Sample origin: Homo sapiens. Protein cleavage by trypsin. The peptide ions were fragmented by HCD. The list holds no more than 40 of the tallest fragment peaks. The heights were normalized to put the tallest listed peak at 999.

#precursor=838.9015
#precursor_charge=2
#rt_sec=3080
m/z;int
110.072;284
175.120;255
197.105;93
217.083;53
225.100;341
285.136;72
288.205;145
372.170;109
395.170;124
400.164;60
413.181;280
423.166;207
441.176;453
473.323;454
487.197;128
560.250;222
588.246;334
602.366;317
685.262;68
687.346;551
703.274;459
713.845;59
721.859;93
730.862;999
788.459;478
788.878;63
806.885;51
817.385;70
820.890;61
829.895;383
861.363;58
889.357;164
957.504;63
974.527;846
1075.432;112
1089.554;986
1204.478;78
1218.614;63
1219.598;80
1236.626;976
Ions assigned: 175.120: y1; 288.205: y2; 473.323: y4; 602.366: y5; 974.527: y7; 1089.554: y8; 1236.626: y9; 687.346: y10++; 730.862: y11++; 217.083: b2; 441.176: b4; 588.246: b5; 703.274: b6; 889.357: b7; 1075.432: b8; 1204.478: b9; 957.504: y7-NH3; 1218.614: y9-H2O; 1219.598: y9-NH3; 721.859: y11-H2O++; 423.166: b4-H2O; 685.262: b6-H2O; 413.181: a4; 560.250: a5; 861.363: a7; 829.895: prec-H2O++; 197.105: int SH-CO; 225.100: int SH; 285.136: int HF; 372.170: int SHF; 400.164: int HFD; 487.197: int DSHF; 110.072: imm(H)
Proposed sequence: TDSHFDWWEGKLR (prob. 0.99)
PTMs: none | Theoretical neutral mass: 1675.7743 Da | Matched intensity: 92% | Neutral mass: 1675.788 Da | Order not fixed by the main ion series: T1-D2, G10-K11